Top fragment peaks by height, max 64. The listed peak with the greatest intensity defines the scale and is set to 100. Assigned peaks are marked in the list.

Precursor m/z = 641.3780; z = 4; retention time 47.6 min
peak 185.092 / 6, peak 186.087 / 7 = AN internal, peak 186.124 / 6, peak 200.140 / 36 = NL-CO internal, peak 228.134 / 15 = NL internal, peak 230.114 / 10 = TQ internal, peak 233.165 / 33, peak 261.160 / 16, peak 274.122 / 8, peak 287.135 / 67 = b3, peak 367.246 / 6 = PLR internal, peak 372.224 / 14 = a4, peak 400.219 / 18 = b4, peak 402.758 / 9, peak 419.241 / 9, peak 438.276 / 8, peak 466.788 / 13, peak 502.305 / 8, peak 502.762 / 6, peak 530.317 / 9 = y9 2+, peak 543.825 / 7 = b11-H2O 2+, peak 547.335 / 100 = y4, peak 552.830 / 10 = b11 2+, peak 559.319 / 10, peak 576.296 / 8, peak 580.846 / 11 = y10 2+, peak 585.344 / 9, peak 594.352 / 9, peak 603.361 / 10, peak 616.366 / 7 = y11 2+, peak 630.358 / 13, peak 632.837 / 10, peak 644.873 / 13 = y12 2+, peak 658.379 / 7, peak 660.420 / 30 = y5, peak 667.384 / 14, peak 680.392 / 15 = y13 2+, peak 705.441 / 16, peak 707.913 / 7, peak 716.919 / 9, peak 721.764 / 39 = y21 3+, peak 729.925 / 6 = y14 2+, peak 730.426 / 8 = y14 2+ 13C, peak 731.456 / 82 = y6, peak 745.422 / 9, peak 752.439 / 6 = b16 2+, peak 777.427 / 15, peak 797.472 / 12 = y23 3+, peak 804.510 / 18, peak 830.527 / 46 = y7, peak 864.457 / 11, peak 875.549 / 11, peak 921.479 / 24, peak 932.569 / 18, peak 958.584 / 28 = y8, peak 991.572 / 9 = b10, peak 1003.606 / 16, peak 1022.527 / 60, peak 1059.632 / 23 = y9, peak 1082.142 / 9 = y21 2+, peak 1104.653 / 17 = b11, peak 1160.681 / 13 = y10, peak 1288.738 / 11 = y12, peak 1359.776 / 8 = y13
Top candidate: TANLPLRPGAIVAGATTQVAIPFRK
Probability: 0.99
Modifications: none
Formula: C116H196N34O31
Monoisotopic mass: 2561.4806 Da
Intensity explained: 62%
Protein's organism: Cupriavidus necator
Measured neutral mass: 2561.483 Da
Stretches of unproven order: T1-A2, P5-A10, P22-K25
Another precursor seems to contribute: LFTGSFAAEIAR/2 at m/z 641.84, with b2 261.160, y5 559.319, y6 630.358, y7 777.427, y8 864.457, y9 921.479, y10 1022.527

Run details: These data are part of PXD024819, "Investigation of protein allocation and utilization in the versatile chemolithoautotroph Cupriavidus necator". The sample analysed here came from Cupriavidus necator H16. Protein digestion was performed with trypsin. How were the spectra acquired? On Q Exactive HF, using HCD.